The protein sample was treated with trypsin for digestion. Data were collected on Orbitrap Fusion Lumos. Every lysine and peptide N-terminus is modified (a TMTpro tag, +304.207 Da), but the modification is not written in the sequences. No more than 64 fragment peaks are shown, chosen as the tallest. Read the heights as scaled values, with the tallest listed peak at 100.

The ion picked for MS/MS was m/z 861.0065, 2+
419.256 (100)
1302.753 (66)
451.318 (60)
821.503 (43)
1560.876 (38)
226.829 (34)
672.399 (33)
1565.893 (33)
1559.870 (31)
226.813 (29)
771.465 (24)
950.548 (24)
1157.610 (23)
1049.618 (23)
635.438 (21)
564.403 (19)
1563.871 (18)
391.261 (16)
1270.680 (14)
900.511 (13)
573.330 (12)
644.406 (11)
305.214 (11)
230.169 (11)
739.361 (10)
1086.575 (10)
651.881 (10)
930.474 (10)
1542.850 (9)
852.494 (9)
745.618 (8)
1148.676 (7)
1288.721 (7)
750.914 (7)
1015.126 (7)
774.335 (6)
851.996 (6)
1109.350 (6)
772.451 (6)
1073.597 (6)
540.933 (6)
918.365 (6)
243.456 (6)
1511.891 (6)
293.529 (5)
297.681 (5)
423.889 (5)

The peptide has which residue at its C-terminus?
Lysine, written K.

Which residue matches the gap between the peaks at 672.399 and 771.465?
The two peaks differ by 99.066; this matches valine (V), residue mass 99.068.

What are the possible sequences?
NPGVVEGEAIK - confident

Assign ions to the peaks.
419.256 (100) b1
1302.753 (66) y10
451.318 (60) y1
821.503 (43) y5
1560.876 (38) none
226.829 (34) none
672.399 (33) b4
1565.893 (33) none
1559.870 (31) none
226.813 (29) none
771.465 (24) b5
950.548 (24) y6
1157.610 (23) b9
1049.618 (23) y7
635.438 (21) y3
564.403 (19) y2
1563.871 (18) none
391.261 (16) a1
1270.680 (14) b10
900.511 (13) b6
573.330 (12) b3
644.406 (11) a4
305.214 (11) cleaved tag
230.169 (11) none
739.361 (10) none
1086.575 (10) b8
651.881 (10) y10^2
930.474 (10) none
1542.850 (9) none
852.494 (9) p-NH3^2
745.618 (8) none
1148.676 (7) y8
1288.721 (7) none
750.914 (7) none
1015.126 (7) none
774.335 (6) none
851.996 (6) p-H2O^2
1109.350 (6) none
772.451 (6) none
1073.597 (6) none
540.933 (6) none
918.365 (6) none
243.456 (6) none
1511.891 (6) none
293.529 (5) none
297.681 (5) none
423.889 (5) none

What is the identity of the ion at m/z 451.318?
The peak at m/z 451.318 is assigned to y1, which represents the last residue (K), charge 1+.

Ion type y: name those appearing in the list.
y1, y2, y3, y5, y6, y7, y8 and y10.

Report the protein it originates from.
Lipoprotein (Bd3118, Q6MIN5), residues 82 to 92.

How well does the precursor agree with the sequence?
Theory gives m/z 861.0081; the error is then -1.8 ppm.